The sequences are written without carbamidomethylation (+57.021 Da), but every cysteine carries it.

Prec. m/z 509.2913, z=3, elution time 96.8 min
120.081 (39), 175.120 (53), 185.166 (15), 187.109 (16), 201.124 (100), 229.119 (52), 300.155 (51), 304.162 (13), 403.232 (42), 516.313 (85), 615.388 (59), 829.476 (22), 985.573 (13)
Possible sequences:
#1 DLALQGVDVVLVER	very high
PTMs: none
Elemental formula: C67H116N18O22
Precursor error: +0.6 ppm
Bond coverage: 9 of 13
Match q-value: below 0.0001
Precursor neutral mass: 1524.852 Da
Order taken from the database: D1-L2, L4-Q5, G6-V7, D8-V9
Peak labels: 175.120 -> y1 | 304.162 -> y2 | 403.232 -> y3 | 516.313 -> y4 | 615.388 -> y5 | 829.476 -> y7 | 985.573 -> y9 | 229.119 -> b2 | 300.155 -> b3 | 201.124 -> a2

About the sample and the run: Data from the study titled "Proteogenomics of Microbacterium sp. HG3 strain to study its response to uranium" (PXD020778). Organism(s): Microbacterium sp. Proteolysis was carried out with trypsin. Analysis was carried out on Q Exactive HF.